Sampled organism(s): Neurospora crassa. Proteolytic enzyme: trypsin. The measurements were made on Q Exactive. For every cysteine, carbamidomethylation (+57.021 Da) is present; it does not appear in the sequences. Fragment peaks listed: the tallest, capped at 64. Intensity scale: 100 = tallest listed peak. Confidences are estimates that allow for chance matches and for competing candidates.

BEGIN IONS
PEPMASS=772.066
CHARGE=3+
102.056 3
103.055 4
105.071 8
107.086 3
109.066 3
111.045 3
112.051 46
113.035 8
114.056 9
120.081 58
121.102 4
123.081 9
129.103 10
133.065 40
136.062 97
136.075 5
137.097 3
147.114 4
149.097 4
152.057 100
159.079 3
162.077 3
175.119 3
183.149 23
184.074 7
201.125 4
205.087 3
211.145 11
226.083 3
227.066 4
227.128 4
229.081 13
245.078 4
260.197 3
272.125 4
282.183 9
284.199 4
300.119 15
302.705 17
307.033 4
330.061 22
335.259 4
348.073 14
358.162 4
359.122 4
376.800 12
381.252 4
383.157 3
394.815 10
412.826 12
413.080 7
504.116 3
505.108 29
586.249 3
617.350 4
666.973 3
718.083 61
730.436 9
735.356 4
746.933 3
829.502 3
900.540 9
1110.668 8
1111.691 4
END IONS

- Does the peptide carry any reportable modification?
  Yes, specifically acetylation on the N-terminus.

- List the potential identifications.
  [Acetyl]-ADATNANDELFPIAVLIDELK 99%

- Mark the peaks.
  147.114: y1
260.197: y2
617.350: y5
730.436: y6
829.502: y7
900.540: y8
1110.668: y10
114.056: b1
229.081: b2
300.119: b3
586.249: b6
129.103: y1-H2O
383.157: b4-H2O
272.125: a3
102.056: imm E
120.081: imm F

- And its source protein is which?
  Protein phosphatase PP2A regulatory subunit A (NCU00488, A7UVV2), residues 2 to 22.

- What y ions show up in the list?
  y1, y2, y5, y6, y7, y8 and y10.

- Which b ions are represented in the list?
  b1, b2, b3 and b6.

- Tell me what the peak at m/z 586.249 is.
  At m/z 586.249: b6, corresponding to the first 6 residues (ADATNA), charge 1+.